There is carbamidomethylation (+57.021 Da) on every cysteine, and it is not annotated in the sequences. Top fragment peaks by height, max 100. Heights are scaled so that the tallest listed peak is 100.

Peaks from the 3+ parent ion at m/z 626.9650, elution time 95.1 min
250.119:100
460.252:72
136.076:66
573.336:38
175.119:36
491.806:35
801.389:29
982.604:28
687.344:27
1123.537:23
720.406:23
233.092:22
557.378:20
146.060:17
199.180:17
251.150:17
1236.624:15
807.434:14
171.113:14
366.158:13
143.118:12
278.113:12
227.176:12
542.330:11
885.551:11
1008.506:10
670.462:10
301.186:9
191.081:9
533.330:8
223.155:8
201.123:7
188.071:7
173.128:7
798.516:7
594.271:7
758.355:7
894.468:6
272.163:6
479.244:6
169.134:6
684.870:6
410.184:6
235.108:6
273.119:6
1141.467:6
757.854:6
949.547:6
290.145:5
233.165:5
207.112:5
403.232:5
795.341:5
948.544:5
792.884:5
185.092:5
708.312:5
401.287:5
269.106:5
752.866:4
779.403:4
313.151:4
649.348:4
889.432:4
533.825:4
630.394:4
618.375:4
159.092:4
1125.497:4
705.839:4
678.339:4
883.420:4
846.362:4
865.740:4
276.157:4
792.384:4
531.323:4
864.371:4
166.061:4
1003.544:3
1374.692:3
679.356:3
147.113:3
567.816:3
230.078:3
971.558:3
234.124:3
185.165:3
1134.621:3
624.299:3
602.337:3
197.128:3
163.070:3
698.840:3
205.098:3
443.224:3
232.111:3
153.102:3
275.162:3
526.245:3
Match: NYPMHLDNSSFLGLDR
Confidence: firm
Modified residues: none | Theoretical neutral mass: 1877.8730 Da | Mass error: +0.1 ppm | Observed mass: 1877.873 Da | Stretches of unproven order: N1-Y2
Fragment ions:
175.119,y1
290.145,y2
403.232,y3
460.252,y4
573.336,y5
720.406,y6
807.434,y7
894.468,y8
1008.506,y9
1123.537,y10
1236.624,y11
687.344,y12++
752.866,y13++
801.389,y14++
278.113,b2
273.119,y2-NH3
443.224,y4-NH3
678.339,y12-H2O++
792.384,y14-H2O++
792.884,y14-NH3++
1141.467,b10-H2O
250.119,a2
143.118,int. LG-CO
171.113,int. LG
207.112,int. SF-CO
223.155,int. HL-CO
230.078,int. DN
235.108,int. SF
251.150,int. HL
269.106,int. MH
366.158,int. PMH
479.244,int. PMHL
594.271,int. PMHLD
708.312,int. PMHLDN
136.076,immonium Y

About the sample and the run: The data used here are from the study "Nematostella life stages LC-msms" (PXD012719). This one is from Nematostella vectensis. Proteolytic enzyme: trypsin. These are HCD spectra acquired on Q Exactive.